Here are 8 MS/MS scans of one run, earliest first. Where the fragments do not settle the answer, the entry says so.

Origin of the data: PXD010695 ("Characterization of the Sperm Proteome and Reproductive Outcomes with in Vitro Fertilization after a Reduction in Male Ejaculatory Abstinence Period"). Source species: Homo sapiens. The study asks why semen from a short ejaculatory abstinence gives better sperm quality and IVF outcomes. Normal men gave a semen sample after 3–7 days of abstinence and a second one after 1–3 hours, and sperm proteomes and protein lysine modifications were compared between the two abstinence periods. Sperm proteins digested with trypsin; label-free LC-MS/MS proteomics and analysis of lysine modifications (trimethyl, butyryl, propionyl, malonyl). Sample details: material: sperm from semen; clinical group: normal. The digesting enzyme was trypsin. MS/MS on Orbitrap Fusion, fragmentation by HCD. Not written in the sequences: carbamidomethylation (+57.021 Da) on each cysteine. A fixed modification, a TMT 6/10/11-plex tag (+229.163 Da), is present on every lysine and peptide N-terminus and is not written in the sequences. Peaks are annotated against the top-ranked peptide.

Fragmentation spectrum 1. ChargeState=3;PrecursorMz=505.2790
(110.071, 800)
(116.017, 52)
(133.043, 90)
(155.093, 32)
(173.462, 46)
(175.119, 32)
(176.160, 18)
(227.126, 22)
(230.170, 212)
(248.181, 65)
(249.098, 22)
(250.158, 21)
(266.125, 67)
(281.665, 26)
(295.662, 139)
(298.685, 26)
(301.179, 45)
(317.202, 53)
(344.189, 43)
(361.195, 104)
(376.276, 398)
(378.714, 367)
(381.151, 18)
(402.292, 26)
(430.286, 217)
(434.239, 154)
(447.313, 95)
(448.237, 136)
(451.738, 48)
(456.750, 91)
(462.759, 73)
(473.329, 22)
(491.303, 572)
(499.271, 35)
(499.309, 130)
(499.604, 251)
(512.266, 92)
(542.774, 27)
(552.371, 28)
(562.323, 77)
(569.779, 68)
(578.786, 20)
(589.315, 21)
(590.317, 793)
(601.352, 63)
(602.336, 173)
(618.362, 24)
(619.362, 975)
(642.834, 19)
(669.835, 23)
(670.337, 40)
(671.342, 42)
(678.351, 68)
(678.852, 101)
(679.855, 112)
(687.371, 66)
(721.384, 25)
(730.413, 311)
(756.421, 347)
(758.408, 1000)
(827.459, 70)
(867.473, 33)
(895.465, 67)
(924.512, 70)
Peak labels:
110.071: imm(H)
133.043: imm(C(cam))
230.170: whole tag
266.125: HQ internal
301.179: y3-H2O^2
317.202: b1
376.276: y1
378.714: y4^2
381.151: HQD internal
402.292: a2
430.286: b2
448.237: b6^2
462.759: y6^2
491.303: y2
499.271: prec-H2O^3
499.604: prec-NH3^3
512.266: b7^2
542.774: y7^2
562.323: a3
569.779: b8^2
590.317: b3
601.352: y3-H2O
602.336: y3-NH3
619.362: y3
687.371: b4
730.413: a5
756.421: y4
758.408: b5
827.459: y5
867.473: a6
895.465: b6
924.512: y6
Peptide call: SLCPAHQDK
Match confidence: very strong
Mods: only the fixed ones
Molecular formula: C59[13C]8H110N16[15N]2O19S
Theoretical neutral mass: 1512.8124 Da
Order not fixed by the main ion series: none

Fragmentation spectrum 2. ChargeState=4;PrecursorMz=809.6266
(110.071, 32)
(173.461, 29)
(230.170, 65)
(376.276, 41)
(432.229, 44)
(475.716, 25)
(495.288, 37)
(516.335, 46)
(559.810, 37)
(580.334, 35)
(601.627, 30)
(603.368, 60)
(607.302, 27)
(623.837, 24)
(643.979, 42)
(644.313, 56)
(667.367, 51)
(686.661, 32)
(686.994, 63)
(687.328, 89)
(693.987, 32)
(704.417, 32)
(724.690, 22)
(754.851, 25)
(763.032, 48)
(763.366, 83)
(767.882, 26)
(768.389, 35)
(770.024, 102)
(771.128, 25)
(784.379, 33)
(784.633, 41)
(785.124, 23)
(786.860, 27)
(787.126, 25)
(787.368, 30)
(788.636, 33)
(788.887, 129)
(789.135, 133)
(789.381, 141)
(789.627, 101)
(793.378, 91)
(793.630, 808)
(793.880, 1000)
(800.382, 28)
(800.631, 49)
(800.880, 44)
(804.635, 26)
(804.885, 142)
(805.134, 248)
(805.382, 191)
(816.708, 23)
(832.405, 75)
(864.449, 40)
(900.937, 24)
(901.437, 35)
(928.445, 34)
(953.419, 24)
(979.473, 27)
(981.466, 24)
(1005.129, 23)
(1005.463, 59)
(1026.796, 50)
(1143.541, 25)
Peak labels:
110.071: imm(H)
230.170: whole tag
376.276: y1
432.229: b2
495.288: b5^2
516.335: y3-CH4SO
559.810: b6^2
580.334: y3
603.368: y4-CH4SO
623.837: b7^2
667.367: y4
686.661: b13^3
686.994: b13^3 isotope
687.328: b13^3 2nd isotope
704.417: y5-CH4SO
754.851: y11-CH4SO^2
767.882: b9^2
768.389: b9^2 isotope
770.024: b15^3
786.860: y11^2
787.368: y11^2 isotope
793.630: prec-CH4SO^4
793.880: prec-CH4SO^4 isotope
805.134: prec-H2O^4
805.382: prec-H2O^4 isotope
832.405: b10^2
864.449: y6-CH4SO
900.937: b11^2
901.437: b11^2 isotope
928.445: y6
Peptide call: SDKAEEQCQEHQELDCTSGM(+15.99)K plus a sodium ion in place of a proton (+21.982 Da), site not determined
Match confidence: moderate

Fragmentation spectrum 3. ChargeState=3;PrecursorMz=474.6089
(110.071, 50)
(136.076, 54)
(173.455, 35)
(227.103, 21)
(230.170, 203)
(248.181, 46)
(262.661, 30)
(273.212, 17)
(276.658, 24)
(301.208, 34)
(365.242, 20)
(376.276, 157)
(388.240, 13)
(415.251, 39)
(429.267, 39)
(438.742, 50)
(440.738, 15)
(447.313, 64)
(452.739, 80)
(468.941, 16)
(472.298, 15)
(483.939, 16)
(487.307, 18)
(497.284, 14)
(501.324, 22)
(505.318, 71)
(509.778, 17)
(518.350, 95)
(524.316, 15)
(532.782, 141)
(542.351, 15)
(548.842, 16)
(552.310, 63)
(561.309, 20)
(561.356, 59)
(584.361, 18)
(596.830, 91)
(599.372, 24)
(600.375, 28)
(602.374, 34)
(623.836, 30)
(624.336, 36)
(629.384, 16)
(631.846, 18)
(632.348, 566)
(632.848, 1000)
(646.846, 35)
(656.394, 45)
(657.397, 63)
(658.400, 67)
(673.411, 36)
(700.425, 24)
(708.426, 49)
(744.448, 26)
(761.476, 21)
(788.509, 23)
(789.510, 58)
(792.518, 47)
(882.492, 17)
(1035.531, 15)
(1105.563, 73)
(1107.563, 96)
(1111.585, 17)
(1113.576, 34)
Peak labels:
230.170: whole tag
273.212: a1
301.208: b1
376.276: y1
429.267: b2
440.738: y7^2
447.313: y2
497.284: y8^2
501.324: y3-NH3
518.350: y3
542.351: b3
552.310: y9-H2O^2
561.309: y9^2
599.372: b4
656.394: b5
Peptide call: AQLGGPEAAK with a sodium ion in place of a proton (+21.982 Da); the site is not settled
Match confidence: strong

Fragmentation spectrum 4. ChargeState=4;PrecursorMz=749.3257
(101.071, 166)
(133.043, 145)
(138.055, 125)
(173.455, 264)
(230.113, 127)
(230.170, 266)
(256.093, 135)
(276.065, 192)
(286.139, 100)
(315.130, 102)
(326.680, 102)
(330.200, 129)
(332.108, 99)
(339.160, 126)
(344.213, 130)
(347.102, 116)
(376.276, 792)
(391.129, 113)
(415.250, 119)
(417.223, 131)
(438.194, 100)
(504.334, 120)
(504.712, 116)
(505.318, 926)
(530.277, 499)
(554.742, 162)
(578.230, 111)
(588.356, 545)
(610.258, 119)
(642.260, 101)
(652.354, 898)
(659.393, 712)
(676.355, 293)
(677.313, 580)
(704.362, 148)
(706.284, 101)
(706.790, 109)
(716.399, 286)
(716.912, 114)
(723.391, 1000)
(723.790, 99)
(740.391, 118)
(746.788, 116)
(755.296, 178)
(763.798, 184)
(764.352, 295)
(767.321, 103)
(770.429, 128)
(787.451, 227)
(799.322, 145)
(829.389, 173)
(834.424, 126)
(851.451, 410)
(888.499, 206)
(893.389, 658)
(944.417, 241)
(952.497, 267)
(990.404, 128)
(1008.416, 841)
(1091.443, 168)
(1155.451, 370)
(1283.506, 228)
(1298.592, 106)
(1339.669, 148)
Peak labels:
101.071: imm(Q)
133.043: imm(C(cam))
230.170: whole tag
286.139: DAV internal
315.130: QDA internal
326.680: y3^2
332.108: SED internal
344.213: b1
347.102: DCA internal
376.276: y1
415.250: b2
417.223: y5-H2O^2
505.318: y2
530.277: b3
588.356: y3-CH4SO
652.354: y3
659.393: y4-CH4SO
723.391: y4
787.451: y5-CH4SO
834.424: y5-NH3
851.451: y5
888.499: y6-CH4SO
952.497: y6
1155.451: b8
1283.506: b9
1298.592: y9
Peptide call: NADM(+31.99)SEDMQQDAVDCATQAM(+15.99)EK
Match confidence: moderate
Other possibilities: NADMSEDM(+31.99)QQDAVDCATQAM(+15.99)EK (very weak)
These differ only in where the modification sits.

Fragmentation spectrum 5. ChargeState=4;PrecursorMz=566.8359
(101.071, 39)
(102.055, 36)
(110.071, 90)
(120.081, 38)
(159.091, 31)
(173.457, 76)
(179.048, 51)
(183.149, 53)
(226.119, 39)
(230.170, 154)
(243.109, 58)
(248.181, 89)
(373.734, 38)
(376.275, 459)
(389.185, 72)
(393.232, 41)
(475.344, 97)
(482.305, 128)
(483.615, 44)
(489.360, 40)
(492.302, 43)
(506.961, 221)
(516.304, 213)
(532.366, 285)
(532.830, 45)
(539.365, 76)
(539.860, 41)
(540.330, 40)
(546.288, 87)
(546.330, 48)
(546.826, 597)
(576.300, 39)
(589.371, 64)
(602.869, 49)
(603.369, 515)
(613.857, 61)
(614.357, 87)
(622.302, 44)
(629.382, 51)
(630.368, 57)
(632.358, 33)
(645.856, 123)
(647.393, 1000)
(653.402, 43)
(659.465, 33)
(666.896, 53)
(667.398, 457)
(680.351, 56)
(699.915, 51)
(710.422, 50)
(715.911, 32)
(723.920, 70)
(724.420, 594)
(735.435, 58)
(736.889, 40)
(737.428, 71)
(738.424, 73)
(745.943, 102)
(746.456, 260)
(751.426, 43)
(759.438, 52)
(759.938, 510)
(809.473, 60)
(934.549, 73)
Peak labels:
101.071: imm(Q)
102.055: imm(E)
230.170: whole tag
243.109: QN internal
373.734: y5^2
376.275: y1
393.232: b1
475.344: y2
482.305: b4^2
492.302: b2
532.366: y3
546.826: b5^2
603.369: b6^2
629.382: y4-H2O
630.368: y4-NH3
647.393: y4
667.398: b7^2
715.911: b8-NH3^2
724.420: b8^2
746.456: y5
751.426: b9-NH3^2
759.938: b9^2
809.473: b10^2
Peptide call: YVNKEIQNAVN(+0.98)GVK
Match confidence: very strong
Mods: deamidation on N11
Molecular formula: C93[13C]12H173N22[15N]3O29
Theoretical neutral mass: 2263.3145 Da
Order not fixed by the main ion series: N3-K4

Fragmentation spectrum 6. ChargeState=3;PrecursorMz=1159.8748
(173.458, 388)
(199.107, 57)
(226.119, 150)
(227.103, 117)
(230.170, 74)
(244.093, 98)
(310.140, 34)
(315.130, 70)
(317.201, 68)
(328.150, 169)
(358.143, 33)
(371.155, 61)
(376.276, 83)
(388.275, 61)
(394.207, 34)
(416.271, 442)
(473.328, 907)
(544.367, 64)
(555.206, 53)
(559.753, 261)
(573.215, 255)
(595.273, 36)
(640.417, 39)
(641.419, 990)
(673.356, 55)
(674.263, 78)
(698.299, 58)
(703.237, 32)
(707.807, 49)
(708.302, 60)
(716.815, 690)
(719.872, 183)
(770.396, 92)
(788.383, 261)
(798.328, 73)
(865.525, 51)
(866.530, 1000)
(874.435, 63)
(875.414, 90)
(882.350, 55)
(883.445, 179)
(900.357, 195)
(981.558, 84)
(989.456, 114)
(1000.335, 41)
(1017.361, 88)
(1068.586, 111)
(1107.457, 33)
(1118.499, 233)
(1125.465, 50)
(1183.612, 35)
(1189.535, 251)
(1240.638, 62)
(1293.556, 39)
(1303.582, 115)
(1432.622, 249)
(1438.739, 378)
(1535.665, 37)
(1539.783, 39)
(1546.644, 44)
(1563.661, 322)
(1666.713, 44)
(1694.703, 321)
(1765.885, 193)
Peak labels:
199.107: TP internal
226.119: PQ internal
227.103: PE internal
230.170: whole tag
244.093: NE internal
310.140: PET-H2O internal
315.130: NEA internal
317.201: b1
328.150: PET internal
371.155: PTGD internal
376.276: y1
388.275: a2
394.207: PQPA internal
416.271: b2
473.328: y2
544.367: y3
573.215: PTGDSD internal
641.419: y4
673.356: b4
703.237: PCDSNE internal
719.872: y12^2
770.396: y13^2
788.383: b5
866.530: y6
874.435: y15-H2O^2
875.414: b6
883.445: y15^2
981.558: y7
989.456: b7
1068.586: y8
1118.499: b8
1183.612: y9
1189.535: b9
1240.638: y10
1303.582: b10
1432.622: b11
1438.739: y12
1535.665: a12
1539.783: y13
1546.644: b12-NH3
1563.661: b12
1765.885: y15
Peptide call: SVPCDSNEANEMM(+15.99)PETPTGDSDPQPAPK as its M+2 isotope
Match confidence: strong
Mods: oxidation on M13
Molecular formula: C137[13C]8H229N35[15N]2O55S3
Theoretical neutral mass: 3474.5631 Da
Order not fixed by the main ion series: P3-C4, P14-E15, P17-T18, P23-Q24

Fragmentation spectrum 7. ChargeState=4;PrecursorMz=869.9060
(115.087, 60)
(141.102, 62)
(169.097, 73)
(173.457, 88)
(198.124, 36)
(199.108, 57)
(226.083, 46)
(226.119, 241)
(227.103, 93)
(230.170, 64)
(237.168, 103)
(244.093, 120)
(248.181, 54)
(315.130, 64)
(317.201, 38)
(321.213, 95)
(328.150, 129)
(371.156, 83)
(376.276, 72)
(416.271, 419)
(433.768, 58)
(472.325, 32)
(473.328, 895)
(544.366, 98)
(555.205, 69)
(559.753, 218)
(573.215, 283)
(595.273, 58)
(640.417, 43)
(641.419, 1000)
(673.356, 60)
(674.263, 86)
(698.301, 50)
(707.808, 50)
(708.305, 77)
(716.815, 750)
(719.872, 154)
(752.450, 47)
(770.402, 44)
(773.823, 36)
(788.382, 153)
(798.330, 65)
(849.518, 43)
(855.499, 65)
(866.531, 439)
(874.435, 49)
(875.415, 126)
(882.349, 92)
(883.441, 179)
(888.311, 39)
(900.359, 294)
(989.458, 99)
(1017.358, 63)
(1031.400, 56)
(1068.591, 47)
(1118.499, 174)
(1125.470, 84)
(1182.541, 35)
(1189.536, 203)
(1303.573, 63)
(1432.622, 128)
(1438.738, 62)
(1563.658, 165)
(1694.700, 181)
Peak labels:
141.102: PA-CO internal
169.097: PA internal
198.124: PQ-CO internal
199.108: TP internal
226.083: NE-H2O internal
226.119: PQ internal
227.103: PE internal
230.170: whole tag
237.168: y2^2
244.093: NE internal
315.130: NEA internal
317.201: b1
321.213: y4^2
328.150: PET internal
371.156: PTGD internal
376.276: y1
416.271: b2
433.768: y6^2
473.328: y2
544.366: y3
573.215: PTGDSD internal
641.419: y4
673.356: b4
719.872: y12^2
752.450: y5-NH3
770.402: y13^2
788.382: b5
866.531: y6
874.435: y15-H2O^2
875.415: b6
883.441: y15^2
989.458: b7
1068.591: y8
1118.499: b8
1189.536: b9
1303.573: b10
1432.622: b11
1438.738: y12
1563.658: b12
Peptide call: SVPCDSNEANEMM(+15.99)PETPTGDSDPQPAPK as its M+1 isotope
Match confidence: moderate
Other possibilities: SVPCDSNEANEM(+15.99)MPETPTGDSDPQPAPK as its M+1 isotope (very weak)
These differ only in where the modification sits.

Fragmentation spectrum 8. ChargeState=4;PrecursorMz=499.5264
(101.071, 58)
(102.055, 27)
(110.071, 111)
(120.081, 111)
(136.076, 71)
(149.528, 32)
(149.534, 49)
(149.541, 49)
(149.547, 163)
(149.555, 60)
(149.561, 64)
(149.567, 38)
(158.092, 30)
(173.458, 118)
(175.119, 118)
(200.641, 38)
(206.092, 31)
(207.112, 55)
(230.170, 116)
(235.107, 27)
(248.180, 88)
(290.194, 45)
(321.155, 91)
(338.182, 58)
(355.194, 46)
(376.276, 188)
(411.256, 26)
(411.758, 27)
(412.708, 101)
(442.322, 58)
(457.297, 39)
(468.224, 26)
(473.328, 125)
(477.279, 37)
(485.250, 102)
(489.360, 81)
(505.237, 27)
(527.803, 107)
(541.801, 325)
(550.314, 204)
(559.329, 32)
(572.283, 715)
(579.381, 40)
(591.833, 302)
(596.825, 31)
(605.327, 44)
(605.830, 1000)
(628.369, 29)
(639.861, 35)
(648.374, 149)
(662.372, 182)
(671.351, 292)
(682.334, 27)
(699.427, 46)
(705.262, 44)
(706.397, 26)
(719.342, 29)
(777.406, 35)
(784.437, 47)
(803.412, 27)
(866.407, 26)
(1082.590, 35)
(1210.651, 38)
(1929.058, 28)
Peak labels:
101.071: imm(Q)
102.055: imm(E)
110.071: imm(H)
120.081: imm(F)
136.076: imm(Y)
158.092: y1-NH3
175.119: y1
207.112: SF-CO internal
230.170: whole tag
235.107: SF internal
321.155: y2-NH3
338.182: y2
468.224: y3-NH3
477.279: b6^2
485.250: y3
541.801: b7^2
572.283: y4
596.825: b8-H2O^2
605.830: b8^2
662.372: b9^2
671.351: y5
784.437: y6
1082.590: b7
1210.651: b8
Peptide call: FHRPVSEQIVSFYR as its M+1 isotope
Match confidence: very strong
Mods: only the fixed ones
Molecular formula: C90[13C]4H141N24[15N]O23
Theoretical neutral mass: 1993.0737 Da
Order not fixed by the main ion series: F1-S6